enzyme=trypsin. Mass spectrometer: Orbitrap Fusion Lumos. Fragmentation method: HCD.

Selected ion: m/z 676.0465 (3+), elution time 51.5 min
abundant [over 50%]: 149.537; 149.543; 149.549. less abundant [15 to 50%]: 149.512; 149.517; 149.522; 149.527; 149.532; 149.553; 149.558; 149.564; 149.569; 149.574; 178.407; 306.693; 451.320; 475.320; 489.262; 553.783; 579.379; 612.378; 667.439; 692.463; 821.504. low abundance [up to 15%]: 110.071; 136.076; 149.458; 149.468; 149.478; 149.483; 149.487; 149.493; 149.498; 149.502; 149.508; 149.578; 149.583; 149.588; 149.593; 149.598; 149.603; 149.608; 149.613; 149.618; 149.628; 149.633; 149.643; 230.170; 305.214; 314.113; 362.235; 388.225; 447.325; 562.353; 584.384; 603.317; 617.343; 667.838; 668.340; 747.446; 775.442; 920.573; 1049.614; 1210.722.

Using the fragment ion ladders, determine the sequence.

The precursor m/z of 676.0465 at charge 3+ translates to a neutral mass of 2025.118 Da.

y ions: C-terminus first, starting mass water plus a proton (19.018):
y1 451.320: +432.302 = K(+304.21)
y2 579.379: +128.059 = Q
y3 692.463: +113.084 = L/I
y4 821.504: +129.041 = E
y5 920.573: +99.069 = V
y6 1049.614: +129.041 = E
Last y ion to MH+: 976.51 = an unread stretch

The b-ion series, read from the N-terminus, with a start of 1.007 (one proton):
b1 362.235: +361.228 = G with the terminal +304.21
b2 475.320: +113.085 = L/I
b3 612.378: +137.058 = H
b4 775.442: +163.064 = Y

From b 775.442, y 1049.614 and the neutral mass: 202.08 = possibly A + M, or D + S, or T + T

These steps get as far as [+304.2071]-GLHY[gap 202.08]EVELQK[+304.2071], leaving the gaps open. Any L could be I.

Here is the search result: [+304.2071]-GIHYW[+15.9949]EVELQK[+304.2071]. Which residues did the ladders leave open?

W[+15.9949] accounts for the 202.08 gap (calc. 202.074).
Its calculated mass is 2025.118 Da, and the precursor gives 2025.118.

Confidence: 0.90
Peak assignments:
m/z 110.07: immonium H
m/z 136.08: immonium Y
m/z 305.21: intact tag
m/z 306.69: b3++
m/z 362.24: b1+
m/z 388.23: b4++
m/z 447.33: a2+
m/z 451.32: y1+
m/z 475.32: b2+
m/z 489.26: b5++
m/z 553.78: b6++
m/z 562.35: y2-NH3+
m/z 579.38: y2+
m/z 584.38: a3+
m/z 603.32: b7++
m/z 612.38: b3+
m/z 617.34: y7-H2O++
m/z 667.84: b8++
m/z 668.34: b8++ isotope
m/z 692.46: y3+
m/z 747.45: a4+
m/z 775.44: b4+
m/z 821.50: y4+
m/z 920.57: y5+
m/z 1049.61: y6+